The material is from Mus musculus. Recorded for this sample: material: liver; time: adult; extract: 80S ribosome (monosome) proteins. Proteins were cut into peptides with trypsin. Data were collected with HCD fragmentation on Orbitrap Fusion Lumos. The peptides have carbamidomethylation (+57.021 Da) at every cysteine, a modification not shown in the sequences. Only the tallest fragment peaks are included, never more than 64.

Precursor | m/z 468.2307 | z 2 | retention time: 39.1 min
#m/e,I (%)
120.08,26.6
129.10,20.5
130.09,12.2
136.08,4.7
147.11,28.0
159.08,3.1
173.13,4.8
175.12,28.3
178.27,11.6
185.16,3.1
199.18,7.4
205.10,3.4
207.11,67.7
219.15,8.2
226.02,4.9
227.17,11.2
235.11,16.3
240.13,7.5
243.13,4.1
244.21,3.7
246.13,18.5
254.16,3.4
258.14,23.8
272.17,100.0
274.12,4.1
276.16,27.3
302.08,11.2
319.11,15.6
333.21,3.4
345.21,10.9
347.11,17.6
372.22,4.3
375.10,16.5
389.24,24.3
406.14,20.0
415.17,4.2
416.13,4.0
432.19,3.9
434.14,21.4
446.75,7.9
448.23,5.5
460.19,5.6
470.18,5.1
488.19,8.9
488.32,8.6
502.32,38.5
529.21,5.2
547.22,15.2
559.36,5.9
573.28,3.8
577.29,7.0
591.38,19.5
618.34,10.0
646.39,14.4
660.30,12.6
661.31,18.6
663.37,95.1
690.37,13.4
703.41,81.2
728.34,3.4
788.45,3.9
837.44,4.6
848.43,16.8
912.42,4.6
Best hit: (+43.01)-DQM(+15.99)ILEK
Probability: 0.90
Elemental formula: C38H66N10O15S; Theoretical neutral mass: 934.4430 Da; Mass error: +4.1 ppm; Matched intensity: 25%; Neutral mass: 934.447 Da; Stretches of unproven order: D1-M3
Identified fragments: 129.10 [y1-H2O], 130.09 [y1-NH3], 147.11 [y1], 258.14 [y2-H2O], 276.16 [y2], 389.24 [y3], 406.14 [a3], 416.13 [b3-H2O], 434.14 [b3], 502.32 [y4], 529.21 [b4-H2O], 547.22 [b4], 660.30 [b5]